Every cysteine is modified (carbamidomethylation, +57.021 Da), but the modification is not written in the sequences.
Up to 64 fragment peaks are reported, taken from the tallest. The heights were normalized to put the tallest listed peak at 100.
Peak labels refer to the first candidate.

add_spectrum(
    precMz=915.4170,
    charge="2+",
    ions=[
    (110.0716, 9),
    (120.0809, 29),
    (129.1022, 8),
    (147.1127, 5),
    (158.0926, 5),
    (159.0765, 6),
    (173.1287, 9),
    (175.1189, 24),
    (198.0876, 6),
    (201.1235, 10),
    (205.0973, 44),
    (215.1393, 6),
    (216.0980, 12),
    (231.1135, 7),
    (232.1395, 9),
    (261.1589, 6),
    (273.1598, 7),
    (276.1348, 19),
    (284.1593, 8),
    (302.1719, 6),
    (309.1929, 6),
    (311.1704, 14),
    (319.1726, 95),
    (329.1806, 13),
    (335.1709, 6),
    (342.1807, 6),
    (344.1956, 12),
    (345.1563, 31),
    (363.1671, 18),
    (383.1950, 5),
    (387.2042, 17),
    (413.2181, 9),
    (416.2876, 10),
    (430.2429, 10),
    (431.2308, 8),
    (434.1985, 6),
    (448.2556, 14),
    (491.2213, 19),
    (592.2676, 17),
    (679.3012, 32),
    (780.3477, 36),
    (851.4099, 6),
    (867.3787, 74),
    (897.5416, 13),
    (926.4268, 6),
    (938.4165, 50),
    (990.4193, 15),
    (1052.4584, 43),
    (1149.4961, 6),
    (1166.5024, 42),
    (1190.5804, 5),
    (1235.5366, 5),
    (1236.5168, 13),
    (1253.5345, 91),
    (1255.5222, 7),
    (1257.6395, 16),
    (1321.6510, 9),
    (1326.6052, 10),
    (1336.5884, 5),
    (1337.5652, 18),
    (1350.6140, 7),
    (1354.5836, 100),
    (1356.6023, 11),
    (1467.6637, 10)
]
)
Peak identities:
* 120.0809 = imm F
* 158.0926 = y1-NH3
* 159.0765 = int. AS
* 173.1287 = int. SL-CO
* 175.1189 = y1
* 198.0876 = int. GAS-H2O
* 201.1235 = int. SL
* 205.0973 = b2
* 215.1393 = int. LT
* 216.0980 = int. GAS
* 232.1395 = y2
* 276.1348 = b3
* 284.1593 = int. SLT-H2O
* 302.1719 = int. SLT
* 319.1726 = y3
* 329.1806 = int. GASL
* 335.1709 = a4
* 345.1563 = b4-H2O
* 363.1671 = b4
* 434.1985 = y4
* 491.2213 = y5
* 592.2676 = y6
* 679.3012 = y7
* 780.3477 = y8
* 867.3787 = y9
* 938.4165 = y10
* 1052.4584 = y11
* 1166.5024 = y12
* 1236.5168 = y13-NH3
* 1253.5345 = y13
* 1337.5652 = y14-NH3
* 1354.5836 = y14
* 1467.6637 = y15
Best hit: FGASLTSNNASTSTGDSGR
Confidence: 99%
Modifications: none; Theoretical neutral mass: 1828.8187 Da; Matched intensity: 77%; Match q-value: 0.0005; Measured neutral mass: 1828.819 Da

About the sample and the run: The study's record names Spodoptera frugiperda and Trichoplusia ni. Conditions of this sample: strain: Sf21; material: cells; extract: tryptic peptides, high pH reversed-phase prefractionated; method: MaxQuant Andromeda peak list, HCD FTMS. The proteins were cleaved with trypsin. The software merged each recognised isotope cluster into one peak at charge 1.